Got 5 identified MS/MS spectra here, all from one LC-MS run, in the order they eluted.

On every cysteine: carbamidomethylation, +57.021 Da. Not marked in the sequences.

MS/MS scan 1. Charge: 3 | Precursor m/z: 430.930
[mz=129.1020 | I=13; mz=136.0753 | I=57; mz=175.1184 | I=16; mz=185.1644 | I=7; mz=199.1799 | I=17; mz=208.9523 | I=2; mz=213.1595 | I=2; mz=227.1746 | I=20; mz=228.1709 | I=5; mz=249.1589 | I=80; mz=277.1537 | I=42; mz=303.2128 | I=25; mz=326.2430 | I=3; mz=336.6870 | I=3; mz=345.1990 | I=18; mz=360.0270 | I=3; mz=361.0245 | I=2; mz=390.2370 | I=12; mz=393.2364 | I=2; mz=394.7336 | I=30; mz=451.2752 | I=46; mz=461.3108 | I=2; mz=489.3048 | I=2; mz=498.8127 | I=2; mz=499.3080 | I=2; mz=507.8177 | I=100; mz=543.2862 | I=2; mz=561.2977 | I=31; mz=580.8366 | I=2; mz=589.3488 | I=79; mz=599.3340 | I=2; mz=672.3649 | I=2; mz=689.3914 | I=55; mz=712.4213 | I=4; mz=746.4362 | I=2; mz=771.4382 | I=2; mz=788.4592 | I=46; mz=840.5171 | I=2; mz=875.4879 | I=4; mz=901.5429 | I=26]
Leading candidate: IYLLVKEEKR [confident, 99%]
Chemical formula: C60H103N15O16
Monoisotopic mass: 1289.7707 Da
Source protein: Collectin-11 (COLEC11, Q9BWP8)
Order taken from the database: none
Fragment assignments: 175.1184 (y1+ +R), 303.2128 (y2+ +K), 561.2977 (y4+ +EE), 689.3914 (y5+ +K), 345.1990 (y5++), 788.4592 (y6+ +V), 394.7336 (y6++), 901.5429 (y7+ +L), 451.2752 (y7++), 507.8177 (y8++ +L), 589.3488 (y9++ +Y), 393.2364 (y9+++), 277.1537 (b2+ +IY), 390.2370 (b3+ +L), 543.2862 (y4-H2O+), 672.3649 (y5-NH3+), 336.6870 (y5-NH3++), 771.4382 (y6-NH3+), 498.8127 (y8-H2O++), 499.3080 (y8-NH3++), 580.8366 (y9-NH3++), 249.1589 (a2+), 185.1644 (int(LV-CO)), 199.1799 (int(LL-CO)), 213.1595 (int(LV)), 227.1746 (int(LL)), 228.1709 (int(VK)), 326.2430 (int(LLV)), 489.3048 (int(YLLV)), 136.0753 (imm Y)

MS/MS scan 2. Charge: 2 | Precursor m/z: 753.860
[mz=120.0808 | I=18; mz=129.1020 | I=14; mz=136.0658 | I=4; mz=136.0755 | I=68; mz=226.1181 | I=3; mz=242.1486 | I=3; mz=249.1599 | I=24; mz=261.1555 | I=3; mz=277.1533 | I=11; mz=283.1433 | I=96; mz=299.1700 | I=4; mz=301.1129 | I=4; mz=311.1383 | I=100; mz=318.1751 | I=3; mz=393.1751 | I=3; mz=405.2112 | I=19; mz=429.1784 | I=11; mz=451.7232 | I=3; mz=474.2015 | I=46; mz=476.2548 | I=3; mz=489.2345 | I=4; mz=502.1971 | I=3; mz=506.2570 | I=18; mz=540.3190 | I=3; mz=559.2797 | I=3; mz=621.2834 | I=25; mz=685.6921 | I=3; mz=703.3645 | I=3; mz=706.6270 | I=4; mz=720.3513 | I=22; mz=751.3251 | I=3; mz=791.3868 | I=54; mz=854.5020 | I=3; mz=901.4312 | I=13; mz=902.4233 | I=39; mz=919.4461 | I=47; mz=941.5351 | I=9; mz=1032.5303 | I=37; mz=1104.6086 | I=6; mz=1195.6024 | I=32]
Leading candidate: YFYIQAVDTSGNK picked at isotope +1 [fairly confident, 90%]
Chemical formula: C69H100N16O22
Monoisotopic mass: 1504.7198 Da
Source protein: Protein O-glucosyltransferase 2 (POGLUT2, Q6UW63)
Order taken from the database: Y1-F2, N12-K13
Fragment assignments: 261.1555 (y2+ +NK), 318.1751 (y3+ +G), 405.2112 (y4+ +S), 506.2570 (y5+ +T), 621.2834 (y6+ +D), 720.3513 (y7+ +V), 791.3868 (y8+ +A), 919.4461 (y9+ +Q), 1032.5303 (y10+ +I), 1195.6024 (y11+ +Y), 311.1383 (b2+ +YF), 474.2015 (b3+ +Y), 129.1020 (y1-H2O+), 489.2345 (y5-NH3+), 901.4312 (y9-H2O+), 902.4233 (y9-NH3+), 283.1433 (a2+), 242.1486 (int(IQ)), 249.1599 (int(YI-CO)), 277.1533 (int(YI)), 299.1700 (int(QAV)), 120.0808 (imm F), 136.0755 (imm Y)

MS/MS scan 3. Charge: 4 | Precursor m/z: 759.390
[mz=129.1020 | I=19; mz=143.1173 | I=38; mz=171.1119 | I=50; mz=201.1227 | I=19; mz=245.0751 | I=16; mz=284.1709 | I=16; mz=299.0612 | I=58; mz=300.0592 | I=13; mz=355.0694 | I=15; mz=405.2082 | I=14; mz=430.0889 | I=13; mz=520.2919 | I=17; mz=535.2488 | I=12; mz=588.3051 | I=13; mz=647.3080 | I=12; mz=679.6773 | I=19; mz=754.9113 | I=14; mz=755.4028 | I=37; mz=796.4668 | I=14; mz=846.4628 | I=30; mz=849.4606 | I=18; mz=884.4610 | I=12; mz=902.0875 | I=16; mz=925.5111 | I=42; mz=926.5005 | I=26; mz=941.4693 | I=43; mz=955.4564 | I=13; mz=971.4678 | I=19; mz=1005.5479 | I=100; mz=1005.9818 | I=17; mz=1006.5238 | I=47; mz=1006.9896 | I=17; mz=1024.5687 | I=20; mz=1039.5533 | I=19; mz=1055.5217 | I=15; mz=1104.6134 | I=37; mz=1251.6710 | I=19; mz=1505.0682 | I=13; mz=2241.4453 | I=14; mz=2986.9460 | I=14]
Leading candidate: VAVGKNNLEVEDEEGSLFVGVDTIHVHK [fairly confident, 90%]
Chemical formula: C133H212N36O45
Monoisotopic mass: 3033.5407 Da
Source protein: Chymotrypsin-C (CTRC, Q99895)
Order taken from the database: V1-A2, V3-L8, D12-E14, G15-L17, G20-V21, D22-I24, H25-V26, H27-K28
Fragment assignments: 284.1709 (y2+ +HK), 520.2919 (y4+ +HV), 849.4606 (y7+ +DTI), 1005.5479 (y9+ +GV), 1104.6134 (y10+ +V), 1251.6710 (y11+ +F), 754.9113 (y14++ +GSL), 941.4693 (y17++ +DEE), 1005.9818 (y18++ +E), 1055.5217 (y19++ +V), 171.1119 (b2+ +VA), 796.4668 (b8+), 925.5111 (b9+ +E), 1024.5687 (b10+ +V), 129.1020 (y1-H2O+), 1006.9896 (b19-NH3++), 143.1173 (a2+), 201.1227 (int(SL)), 245.0751 (int(ED))

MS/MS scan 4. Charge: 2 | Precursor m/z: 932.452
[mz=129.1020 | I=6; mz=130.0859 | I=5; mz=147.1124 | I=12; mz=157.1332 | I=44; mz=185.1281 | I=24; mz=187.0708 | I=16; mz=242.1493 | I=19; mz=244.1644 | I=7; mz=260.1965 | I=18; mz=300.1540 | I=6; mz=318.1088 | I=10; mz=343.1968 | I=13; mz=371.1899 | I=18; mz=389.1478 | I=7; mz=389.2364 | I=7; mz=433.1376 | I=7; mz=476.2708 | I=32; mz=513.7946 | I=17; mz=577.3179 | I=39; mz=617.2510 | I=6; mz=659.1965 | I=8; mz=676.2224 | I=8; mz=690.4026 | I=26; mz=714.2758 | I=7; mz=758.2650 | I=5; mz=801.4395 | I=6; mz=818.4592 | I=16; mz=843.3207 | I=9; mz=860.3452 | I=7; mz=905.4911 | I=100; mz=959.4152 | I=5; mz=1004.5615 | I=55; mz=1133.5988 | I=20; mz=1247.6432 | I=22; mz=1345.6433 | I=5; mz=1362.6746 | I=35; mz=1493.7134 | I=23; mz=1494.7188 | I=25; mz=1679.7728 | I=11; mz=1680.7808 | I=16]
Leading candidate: AIGEMDNQ(deam)VSQLTSELK [confident, 98%]
Chemical formula: C77H130N20O31S
Monoisotopic mass: 1862.8932 Da
Source protein: Collectin-11 (COLEC11, Q9BWP8)
Order taken from the database: A1-I2
Fragment assignments: 147.1124 (y1+ +K), 260.1965 (y2+ +L), 389.2364 (y3+ +E), 476.2708 (y4+ +S), 577.3179 (y5+ +T), 690.4026 (y6+ +L), 818.4592 (y7+ +Q), 905.4911 (y8+ +S), 1004.5615 (y9+ +V), 1133.5988 (y10+ +Q(deam)), 1247.6432 (y11+ +N), 1362.6746 (y12+ +D), 1493.7134 (y13+ +M), 1679.7728 (y15+ +GE), 185.1281 (b2+ +AI), 242.1493 (b3+ +G), 371.1899 (b4+ +E), 860.3452 (b8+), 959.4152 (b9+ +V), 129.1020 (y1-H2O+), 130.0859 (y1-NH3+), 801.4395 (y7-NH3+), 1345.6433 (y12-NH3+), 714.2758 (b7-NH3+), 843.3207 (b8-NH3+), 157.1332 (a2+), 343.1968 (a4+), 187.0708 (int(GE)), 300.1540 (int(IGE)), 318.1088 (int(GEM)), 433.1376 (int(GEMD)), 1494.7188 (y13+ isotope), 1680.7808 (y15+ isotope)

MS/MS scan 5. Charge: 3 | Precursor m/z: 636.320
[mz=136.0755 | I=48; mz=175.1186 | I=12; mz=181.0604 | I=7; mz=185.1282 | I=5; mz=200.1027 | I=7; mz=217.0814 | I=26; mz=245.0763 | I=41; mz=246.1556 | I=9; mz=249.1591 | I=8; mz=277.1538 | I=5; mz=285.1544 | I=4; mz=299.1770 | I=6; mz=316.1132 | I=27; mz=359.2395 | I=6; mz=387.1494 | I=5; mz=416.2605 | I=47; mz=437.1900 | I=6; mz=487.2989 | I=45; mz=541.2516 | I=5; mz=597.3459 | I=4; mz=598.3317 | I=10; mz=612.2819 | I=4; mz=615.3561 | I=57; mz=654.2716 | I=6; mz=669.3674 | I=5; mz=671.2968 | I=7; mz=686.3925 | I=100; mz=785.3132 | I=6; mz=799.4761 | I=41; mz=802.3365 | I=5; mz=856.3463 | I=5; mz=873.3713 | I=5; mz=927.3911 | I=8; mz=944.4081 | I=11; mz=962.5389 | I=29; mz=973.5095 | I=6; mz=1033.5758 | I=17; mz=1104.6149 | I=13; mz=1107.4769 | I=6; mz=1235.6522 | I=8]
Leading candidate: DEAANGLMAAYLAQAGLAR picked at isotope +1 [fairly confident, 90%]
Chemical formula: C81H132N24O27S
Monoisotopic mass: 1904.9414 Da
Source protein: Collectin-11 (COLEC11, Q9BWP8)
Order taken from the database: D1-E2, N5-L7
Fragment assignments: 175.1186 (y1+ +R), 246.1556 (y2+ +A), 359.2395 (y3+ +L), 416.2605 (y4+ +G), 487.2989 (y5+ +A), 615.3561 (y6+ +Q), 686.3925 (y7+ +A), 799.4761 (y8+ +L), 962.5389 (y9+ +Y), 1033.5758 (y10+ +A), 1104.6149 (y11+ +A), 1235.6522 (y12+ +M), 245.0763 (b2+ +DE), 316.1132 (b3+ +A), 387.1494 (b4+ +A), 671.2968 (b7+ +NGL), 802.3365 (b8+ +M), 873.3713 (b9+ +A), 944.4081 (b10+ +A), 1107.4769 (b11+ +Y), 598.3317 (y6-NH3+), 669.3674 (y7-NH3+), 654.2716 (b7-NH3+), 785.3132 (b8-NH3+), 856.3463 (b9-NH3+), 927.3911 (b10-NH3+), 217.0814 (a2+), 185.1282 (int(LA)), 200.1027 (int(AQ)), 249.1591 (int(YL-CO)), 277.1538 (int(YL)), 285.1544 (int(NGL)), 136.0755 (imm Y)

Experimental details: The analysed material came from Homo sapiens. Enzyme: trypsin. The peptide ions were fragmented by HCD.